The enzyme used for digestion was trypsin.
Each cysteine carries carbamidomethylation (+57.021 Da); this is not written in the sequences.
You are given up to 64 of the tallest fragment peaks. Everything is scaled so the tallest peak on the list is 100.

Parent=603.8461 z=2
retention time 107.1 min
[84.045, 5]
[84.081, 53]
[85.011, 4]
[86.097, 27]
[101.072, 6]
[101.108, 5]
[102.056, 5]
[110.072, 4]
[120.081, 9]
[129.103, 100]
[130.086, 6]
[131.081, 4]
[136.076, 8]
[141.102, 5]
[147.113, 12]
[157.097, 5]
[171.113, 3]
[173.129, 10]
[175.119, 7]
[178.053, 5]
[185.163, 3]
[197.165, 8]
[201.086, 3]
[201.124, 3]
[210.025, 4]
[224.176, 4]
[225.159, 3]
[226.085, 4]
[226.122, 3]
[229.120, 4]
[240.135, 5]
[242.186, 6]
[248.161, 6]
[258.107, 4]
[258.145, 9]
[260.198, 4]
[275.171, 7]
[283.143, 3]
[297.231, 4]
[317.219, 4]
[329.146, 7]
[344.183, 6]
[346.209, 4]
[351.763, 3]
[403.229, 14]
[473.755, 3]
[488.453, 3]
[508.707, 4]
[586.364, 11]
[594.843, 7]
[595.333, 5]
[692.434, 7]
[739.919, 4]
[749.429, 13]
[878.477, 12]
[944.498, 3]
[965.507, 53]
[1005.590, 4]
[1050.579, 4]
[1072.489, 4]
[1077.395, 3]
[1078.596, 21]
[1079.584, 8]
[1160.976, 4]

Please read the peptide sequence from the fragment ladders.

The precursor m/z of 603.8461 at charge 2+ translates to a neutral mass of 1205.678 Da.

y series read C-terminus first; origin at water plus a proton (19.018):
y1 175.119: +156.101 = R
y ion 586.364: +411.245 = a gap that this step does not resolve
y ion 749.429: +163.065 = Y
y ion 878.477: +129.048 = E
y ion 965.507: +87.030 = S
y ion 1078.596: +113.089 = L/I
What is left from the last y ion to MH+: 128.09 = K

The steps fix KLSEY<411.245>R, where a mass stands for residues that they leave open. Mass does not tell L from I, so L stands for either.

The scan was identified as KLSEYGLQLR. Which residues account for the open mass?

- GLQL: calculated 411.248, observed 411.245
The peptide's calculated mass is 1205.677 Da.

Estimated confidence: 99%
Fragment annotation: 175.119 [y1 +R] | 586.364 [y5] | 749.429 [y6 +Y] | 878.477 [y7 +E] | 965.507 [y8 +S] | 1078.596 [y9 +L] | 242.186 [b2 +KL] | 224.176 [b2-H2O] | 225.159 [b2-NH3] | 101.108 [a1] | 594.843 [parent-H2O^2+] | 595.333 [parent-NH3^2+] | 84.045 [immonium E-H2O] | 84.081 [immonium K-NH3] | 86.097 [immonium L/I] | 101.072 [immonium Q] | 102.056 [immonium E] | 136.076 [immonium Y]